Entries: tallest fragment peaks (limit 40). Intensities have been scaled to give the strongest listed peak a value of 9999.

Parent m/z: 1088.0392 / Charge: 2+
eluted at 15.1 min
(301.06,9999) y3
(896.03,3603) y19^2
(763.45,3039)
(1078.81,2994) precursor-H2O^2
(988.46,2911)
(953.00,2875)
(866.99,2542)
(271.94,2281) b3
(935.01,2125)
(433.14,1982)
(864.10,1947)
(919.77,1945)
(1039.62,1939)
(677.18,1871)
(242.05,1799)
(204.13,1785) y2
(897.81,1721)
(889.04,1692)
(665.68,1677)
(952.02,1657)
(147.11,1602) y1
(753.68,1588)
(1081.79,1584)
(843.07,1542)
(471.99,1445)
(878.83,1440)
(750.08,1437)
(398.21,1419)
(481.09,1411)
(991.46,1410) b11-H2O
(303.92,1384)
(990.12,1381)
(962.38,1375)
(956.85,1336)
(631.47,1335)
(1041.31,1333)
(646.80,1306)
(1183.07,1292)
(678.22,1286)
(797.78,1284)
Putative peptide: TVAIGTQGSGHSMSVASTTTPGK (90%)
PTMs: none
Theoretical neutral mass: 2174.0637 Da
Error: +0.0 ppm
Share of listed intensity explained: 29%
Cleavages seen: 5 of 22
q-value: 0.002
Organism: Drosophila melanogaster
Residues the ladder does not order: T1-A3, G5-T20

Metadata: Organisms in this study: Drosophila melanogaster and Homo sapiens. Sample conditions: strain: S2. Proteins were proteolysed with trypsin. Measured on Orbitrap Fusion. Low-resolution MS/MS; allow 0.5 m/z on fragment masses.